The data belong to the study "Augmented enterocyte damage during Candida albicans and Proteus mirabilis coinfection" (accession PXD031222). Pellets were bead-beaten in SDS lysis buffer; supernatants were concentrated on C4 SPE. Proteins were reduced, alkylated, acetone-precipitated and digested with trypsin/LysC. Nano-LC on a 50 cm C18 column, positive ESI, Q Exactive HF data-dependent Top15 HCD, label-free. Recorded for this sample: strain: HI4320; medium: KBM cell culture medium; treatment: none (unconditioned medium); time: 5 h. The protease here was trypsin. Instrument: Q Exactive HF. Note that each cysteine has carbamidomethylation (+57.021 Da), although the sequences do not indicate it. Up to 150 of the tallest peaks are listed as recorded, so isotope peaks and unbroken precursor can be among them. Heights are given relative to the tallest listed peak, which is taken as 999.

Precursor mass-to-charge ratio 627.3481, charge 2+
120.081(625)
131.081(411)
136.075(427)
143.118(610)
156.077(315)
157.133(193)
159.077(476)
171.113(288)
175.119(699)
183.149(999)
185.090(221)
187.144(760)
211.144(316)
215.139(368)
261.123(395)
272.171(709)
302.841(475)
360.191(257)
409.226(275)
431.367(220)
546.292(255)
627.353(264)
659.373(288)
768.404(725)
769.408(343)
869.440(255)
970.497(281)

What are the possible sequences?
GLLTTPYVFSR (prob. 0.99)

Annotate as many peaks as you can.
175.119: y1+; 768.404: y6+; 970.497: y8+; 171.113: b2+; 143.118: a2+; 360.191: int(PYV); 120.081: F immonium; 136.075: Y immonium; 769.408: y6+ isotope

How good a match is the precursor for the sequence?
Taking 627.3481 as the calculated m/z, the error equals +0.1 ppm.

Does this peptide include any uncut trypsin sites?
Missed sites: 0.

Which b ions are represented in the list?
b2.

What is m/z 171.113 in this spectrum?
The peak at m/z 171.113 belongs to b2+, i.e. the first 2 residues (GL), charge 1+.